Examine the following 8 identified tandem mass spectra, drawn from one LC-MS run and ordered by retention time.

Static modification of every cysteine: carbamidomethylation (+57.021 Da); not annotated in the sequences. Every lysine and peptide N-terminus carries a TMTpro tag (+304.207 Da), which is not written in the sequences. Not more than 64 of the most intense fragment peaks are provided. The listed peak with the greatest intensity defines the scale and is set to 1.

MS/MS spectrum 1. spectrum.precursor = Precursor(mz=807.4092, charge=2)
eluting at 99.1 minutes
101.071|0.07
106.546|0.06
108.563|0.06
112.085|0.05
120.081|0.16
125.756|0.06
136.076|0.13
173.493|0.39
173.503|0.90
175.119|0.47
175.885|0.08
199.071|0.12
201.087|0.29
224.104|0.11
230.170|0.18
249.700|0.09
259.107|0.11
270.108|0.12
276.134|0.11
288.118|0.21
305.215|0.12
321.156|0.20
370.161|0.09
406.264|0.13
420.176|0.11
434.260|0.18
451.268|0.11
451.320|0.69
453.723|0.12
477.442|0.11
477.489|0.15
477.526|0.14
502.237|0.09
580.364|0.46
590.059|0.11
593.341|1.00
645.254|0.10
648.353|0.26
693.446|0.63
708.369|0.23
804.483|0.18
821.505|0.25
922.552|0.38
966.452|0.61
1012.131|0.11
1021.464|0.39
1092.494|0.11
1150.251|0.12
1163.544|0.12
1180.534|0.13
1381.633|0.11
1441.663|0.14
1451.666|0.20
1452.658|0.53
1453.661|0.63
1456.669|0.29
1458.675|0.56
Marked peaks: 175.12 = y1; 451.27 = y3; 593.34 = y5; 708.37 = y6; 966.45 = y8; 1180.53 = y10; 434.26 = b1; 648.35 = b3; 1021.46 = b6; 1092.49 = b7; 1163.54 = b8; 321.16 = y2-NH3; 406.26 = a1; 136.08 = immonium Y; 305.22 = tag ion
Candidate: EVDEEDAALYR
Certainty: good, 90%
PTMs: only the fixed ones | Elemental formula: C63[13C]7H109N15[15N]2O26 | Precursor error: +8.3 ppm | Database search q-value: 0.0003 | Residues whose order the peaks leave open: V2-D3, L9-Y10

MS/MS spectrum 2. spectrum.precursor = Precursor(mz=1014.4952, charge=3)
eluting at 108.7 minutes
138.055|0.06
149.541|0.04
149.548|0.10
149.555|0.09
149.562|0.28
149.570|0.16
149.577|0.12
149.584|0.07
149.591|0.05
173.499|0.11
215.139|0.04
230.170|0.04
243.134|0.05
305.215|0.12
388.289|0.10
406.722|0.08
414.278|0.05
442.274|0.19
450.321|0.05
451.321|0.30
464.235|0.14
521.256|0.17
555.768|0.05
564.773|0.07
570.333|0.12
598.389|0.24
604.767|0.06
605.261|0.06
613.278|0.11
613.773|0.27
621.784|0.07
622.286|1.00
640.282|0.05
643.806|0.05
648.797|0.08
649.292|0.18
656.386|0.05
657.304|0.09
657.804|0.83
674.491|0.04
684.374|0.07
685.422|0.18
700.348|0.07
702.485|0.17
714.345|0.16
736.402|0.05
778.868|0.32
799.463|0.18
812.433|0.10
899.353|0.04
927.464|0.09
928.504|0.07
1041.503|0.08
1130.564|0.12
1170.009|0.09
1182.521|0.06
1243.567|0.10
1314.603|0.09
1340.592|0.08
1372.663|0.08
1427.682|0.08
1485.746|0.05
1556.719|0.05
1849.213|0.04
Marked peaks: 451.32 = y1; 598.39 = y2; 685.42 = y3; 799.46 = y4; 928.50 = y5; 1130.56 = y7; 1372.66 = y9; 1485.75 = y10; 442.27 = b1; 570.33 = b2; 684.37 = b3; 812.43 = b4; 406.72 = b4 2+; 927.46 = b5; 464.24 = b5 2+; 1041.50 = b6; 521.26 = b6 2+; 564.77 = b7 2+; 1243.57 = b8; 622.29 = b8 2+; 1314.60 = b9; 657.80 = b9 2+; 1427.68 = b10; 714.35 = b10 2+; 1556.72 = b11; 778.87 = b11 2+; 555.77 = b7-H2O 2+; 613.28 = b8-H2O 2+; 613.77 = b8-NH3 2+; 648.80 = b9-H2O 2+; 649.29 = b9-NH3 2+; 414.28 = a1; 656.39 = a3; 215.14 = int. IE-CO; 243.13 = int. IE; 305.22 = tag ion
Candidate: HQNQDNSDAIELNQDSENSFK
Certainty: firm, 99%
PTMs: only the fixed ones | Elemental formula: C114[13C]14H199N33[15N]4O48 | Precursor error: +0.6 ppm | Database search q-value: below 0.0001 | Residues whose order the peaks leave open: N13-Q14, D15-S16

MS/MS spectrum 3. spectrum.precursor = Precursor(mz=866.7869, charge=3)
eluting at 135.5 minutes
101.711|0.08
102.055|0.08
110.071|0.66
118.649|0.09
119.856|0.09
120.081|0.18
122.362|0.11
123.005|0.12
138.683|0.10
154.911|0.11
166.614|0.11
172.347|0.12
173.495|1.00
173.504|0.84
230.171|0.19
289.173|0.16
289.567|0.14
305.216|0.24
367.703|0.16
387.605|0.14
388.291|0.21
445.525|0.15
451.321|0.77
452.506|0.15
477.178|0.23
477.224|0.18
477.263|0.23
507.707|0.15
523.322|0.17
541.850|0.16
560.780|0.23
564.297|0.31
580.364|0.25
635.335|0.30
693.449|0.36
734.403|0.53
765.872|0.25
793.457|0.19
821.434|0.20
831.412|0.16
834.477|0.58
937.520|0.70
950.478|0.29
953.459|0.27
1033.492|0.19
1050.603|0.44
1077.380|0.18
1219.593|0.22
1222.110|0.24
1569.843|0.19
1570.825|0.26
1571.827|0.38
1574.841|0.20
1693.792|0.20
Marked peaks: 451.32 = y1; 580.36 = y2; 693.45 = y3; 937.52 = y5; 1050.60 = y6; 564.30 = b3; 635.34 = b4; 734.40 = b5; 821.43 = b6; 950.48 = b7; 953.46 = b16 2+; 765.87 = b13-H2O 2+; 102.06 = immonium E; 110.07 = immonium H; 305.22 = tag ion
Candidate: GSDAVSETSSVSHIEDLEK
Certainty: firm, 99%
PTMs: only the fixed ones | Elemental formula: C97[13C]14H182N24[15N]4O42 | Precursor error: +2.7 ppm | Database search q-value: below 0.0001 | Residues whose order the peaks leave open: G1-D3, T8-H13, E15-D16

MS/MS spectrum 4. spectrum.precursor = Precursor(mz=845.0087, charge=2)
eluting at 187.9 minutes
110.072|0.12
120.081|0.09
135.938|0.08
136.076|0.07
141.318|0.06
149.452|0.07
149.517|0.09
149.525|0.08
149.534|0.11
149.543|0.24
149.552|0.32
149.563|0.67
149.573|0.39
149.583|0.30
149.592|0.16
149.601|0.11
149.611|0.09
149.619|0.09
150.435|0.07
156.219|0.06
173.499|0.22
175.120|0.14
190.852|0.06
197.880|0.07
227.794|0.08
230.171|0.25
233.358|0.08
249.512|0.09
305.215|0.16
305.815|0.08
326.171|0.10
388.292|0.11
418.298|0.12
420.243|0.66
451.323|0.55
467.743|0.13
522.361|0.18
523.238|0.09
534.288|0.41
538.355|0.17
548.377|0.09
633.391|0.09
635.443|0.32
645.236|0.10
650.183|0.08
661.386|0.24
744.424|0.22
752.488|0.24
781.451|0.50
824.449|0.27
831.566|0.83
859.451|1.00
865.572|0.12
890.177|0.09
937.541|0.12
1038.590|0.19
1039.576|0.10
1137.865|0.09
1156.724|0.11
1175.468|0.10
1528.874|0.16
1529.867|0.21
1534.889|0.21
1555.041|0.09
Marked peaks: 451.32 = y1; 538.36 = y2; 752.49 = y4; 865.57 = y5; 420.24 = b1; 661.39 = b3; 824.45 = b4; 937.54 = b5; 1038.59 = b6; 633.39 = a3; 136.08 = immonium Y; 305.22 = tag ion
Candidate: DLQYITISK
Certainty: firm, 99%
PTMs: only the fixed ones | Elemental formula: C65[13C]14H131N13[15N]4O22 | Precursor error: +1.3 ppm | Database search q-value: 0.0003 | Residues whose order the peaks leave open: L2-Q3
Probable co-eluting peptide: DNPLDPVLAK (2+), giving 522.36 = y2; 534.29 = b2; 635.44 = y3; 744.42 = b4; 831.57 = y5; 859.45 = b5; 1156.72 = y8

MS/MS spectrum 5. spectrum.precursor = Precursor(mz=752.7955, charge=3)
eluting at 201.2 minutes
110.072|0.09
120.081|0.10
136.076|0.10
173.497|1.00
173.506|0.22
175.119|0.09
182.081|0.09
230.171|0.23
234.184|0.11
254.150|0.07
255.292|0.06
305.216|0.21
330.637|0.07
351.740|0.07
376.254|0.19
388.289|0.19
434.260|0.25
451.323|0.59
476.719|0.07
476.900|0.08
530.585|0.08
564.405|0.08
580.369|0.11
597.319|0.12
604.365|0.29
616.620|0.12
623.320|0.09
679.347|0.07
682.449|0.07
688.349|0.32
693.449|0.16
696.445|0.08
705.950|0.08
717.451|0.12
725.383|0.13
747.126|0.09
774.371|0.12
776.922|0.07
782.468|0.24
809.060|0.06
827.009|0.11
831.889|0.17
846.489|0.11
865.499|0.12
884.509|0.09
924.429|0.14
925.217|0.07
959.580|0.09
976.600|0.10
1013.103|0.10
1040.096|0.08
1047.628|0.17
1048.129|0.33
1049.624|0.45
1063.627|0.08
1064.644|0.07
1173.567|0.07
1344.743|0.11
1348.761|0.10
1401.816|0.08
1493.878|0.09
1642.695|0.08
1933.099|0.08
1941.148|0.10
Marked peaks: 451.32 = y1; 580.37 = y2; 693.45 = y3; 865.50 = y5; 705.95 = y7 2+; 827.01 = y9 2+; 376.25 = b1; 604.37 = b3; 717.45 = b4; 846.49 = b5; 959.58 = b6; 696.45 = b7 2+; 782.47 = b9 2+; 747.13 = prec-NH3 3+; 305.22 = tag ion
Candidate: ALDLELKGDIEK
Certainty: firm, 99%
PTMs: only the fixed ones | Elemental formula: C83[13C]21H177N17[15N]6O30 | Precursor error: +3.9 ppm | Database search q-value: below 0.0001 | Residues whose order the peaks leave open: L2-D3, G8-D9

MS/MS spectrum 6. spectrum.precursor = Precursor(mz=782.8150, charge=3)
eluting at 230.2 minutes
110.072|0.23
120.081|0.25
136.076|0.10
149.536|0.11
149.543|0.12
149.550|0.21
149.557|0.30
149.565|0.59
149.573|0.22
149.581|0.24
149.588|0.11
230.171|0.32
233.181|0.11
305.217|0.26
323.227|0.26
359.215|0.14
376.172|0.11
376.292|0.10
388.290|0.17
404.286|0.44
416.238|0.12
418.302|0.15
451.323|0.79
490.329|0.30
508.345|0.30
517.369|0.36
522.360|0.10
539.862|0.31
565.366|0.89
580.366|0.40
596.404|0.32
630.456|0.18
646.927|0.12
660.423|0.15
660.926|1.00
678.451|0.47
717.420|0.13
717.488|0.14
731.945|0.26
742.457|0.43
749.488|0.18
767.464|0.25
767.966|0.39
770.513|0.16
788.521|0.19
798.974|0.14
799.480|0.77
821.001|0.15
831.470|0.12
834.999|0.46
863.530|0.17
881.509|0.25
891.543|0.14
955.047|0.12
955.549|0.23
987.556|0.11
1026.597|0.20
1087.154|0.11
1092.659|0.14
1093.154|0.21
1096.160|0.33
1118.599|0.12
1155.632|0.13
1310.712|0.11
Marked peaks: 451.32 = y1; 508.35 = y2; 565.37 = y3; 678.45 = y4; 749.49 = y5; 863.53 = y6; 1026.60 = y7; 1155.63 = y8; 418.30 = b1; 490.33 = b3 2+; 539.86 = b4 2+; 596.40 = b5 2+; 660.93 = b6 2+; 742.46 = b7 2+; 799.48 = b8 2+; 835.00 = b9 2+; 891.54 = b10 2+; 136.08 = immonium Y; 305.22 = tag ion
Candidate: LKEVLEYNALGGK
Certainty: firm, 99%
PTMs: only the fixed ones | Elemental formula: C89[13C]21H183N19[15N]6O29 | Precursor error: +3.9 ppm | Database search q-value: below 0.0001 | Residues whose order the peaks leave open: K2-E3

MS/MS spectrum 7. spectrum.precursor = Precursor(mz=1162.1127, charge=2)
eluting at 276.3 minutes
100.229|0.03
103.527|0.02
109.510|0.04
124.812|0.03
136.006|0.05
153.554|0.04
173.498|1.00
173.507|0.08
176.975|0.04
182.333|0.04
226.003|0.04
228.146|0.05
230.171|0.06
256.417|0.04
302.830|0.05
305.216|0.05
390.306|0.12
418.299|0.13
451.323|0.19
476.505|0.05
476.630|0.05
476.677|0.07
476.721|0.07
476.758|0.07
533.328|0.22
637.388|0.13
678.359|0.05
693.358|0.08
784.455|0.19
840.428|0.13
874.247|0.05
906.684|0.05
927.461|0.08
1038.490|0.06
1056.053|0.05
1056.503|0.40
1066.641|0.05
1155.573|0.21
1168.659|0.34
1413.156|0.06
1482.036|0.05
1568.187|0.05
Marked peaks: 451.32 = y1; 637.39 = y3; 784.46 = y4; 1168.66 = y8; 418.30 = b1; 533.33 = b2; 693.36 = b3; 840.43 = b4; 927.46 = b5; 1056.50 = b6; 1155.57 = b7; 1038.49 = b6-H2O; 390.31 = a1; 305.22 = tag ion
Candidate: IDCFSEVPTSVFGEK
Certainty: firm, 99%
PTMs: only the fixed ones | Elemental formula: C92[13C]14H165N19[15N]4O32S | Precursor error: +2.0 ppm | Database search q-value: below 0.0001 | Residues whose order the peaks leave open: P8-V11, G13-E14

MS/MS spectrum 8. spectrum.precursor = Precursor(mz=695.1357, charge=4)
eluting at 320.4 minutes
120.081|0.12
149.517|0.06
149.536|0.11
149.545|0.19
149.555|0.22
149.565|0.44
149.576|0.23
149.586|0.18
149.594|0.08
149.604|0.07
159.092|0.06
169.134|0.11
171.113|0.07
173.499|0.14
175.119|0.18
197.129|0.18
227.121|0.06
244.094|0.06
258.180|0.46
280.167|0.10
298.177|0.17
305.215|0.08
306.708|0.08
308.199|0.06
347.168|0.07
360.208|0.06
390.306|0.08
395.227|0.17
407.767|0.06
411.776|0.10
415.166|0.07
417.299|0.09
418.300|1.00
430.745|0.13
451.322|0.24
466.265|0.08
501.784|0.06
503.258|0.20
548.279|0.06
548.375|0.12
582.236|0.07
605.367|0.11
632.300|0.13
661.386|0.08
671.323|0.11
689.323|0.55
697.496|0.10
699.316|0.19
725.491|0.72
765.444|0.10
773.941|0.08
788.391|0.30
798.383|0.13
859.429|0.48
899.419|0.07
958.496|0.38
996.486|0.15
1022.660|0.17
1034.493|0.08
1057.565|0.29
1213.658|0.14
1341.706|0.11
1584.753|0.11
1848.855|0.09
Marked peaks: 175.12 = y1; 347.17 = y3; 503.26 = y5; 632.30 = y6; 689.32 = y7; 788.39 = y8; 859.43 = y9; 958.50 = y10; 1057.57 = y11; 1213.66 = y13; 1341.71 = y15; 418.30 = b1; 725.49 = b4; 1022.66 = b7; 390.31 = a1; 697.50 = a4; 169.13 = int. PV-CO; 171.11 = int. VA; 197.13 = int. PV; 244.09 = int. GEG; 280.17 = int. PVT-H2O; 298.18 = int. PVT; 308.20 = int. PPL; 395.23 = int. PVTP; 415.17 = int. PGME; 605.37 = int. PPLPVT; 305.22 = tag ion
Candidate: LPPLPVTPGMEGAGVVVAVGEGVGDR
Certainty: firm, 99%
PTMs: only the fixed ones | Elemental formula: C117[13C]7H206N30[15N]2O37S | Precursor error: +0.7 ppm | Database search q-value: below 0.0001 | Residues whose order the peaks leave open: P2-L4, P5-T7, P8-E11, G12-A13, G14-V15, G22-V23, G24-D25

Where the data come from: The sample was sourced from Mus musculus. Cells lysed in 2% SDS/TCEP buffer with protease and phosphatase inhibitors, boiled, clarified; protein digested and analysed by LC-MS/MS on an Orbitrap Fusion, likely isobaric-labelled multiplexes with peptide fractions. Enzymatic digestion was performed using trypsin. Run on Orbitrap Fusion, fragmented with HCD.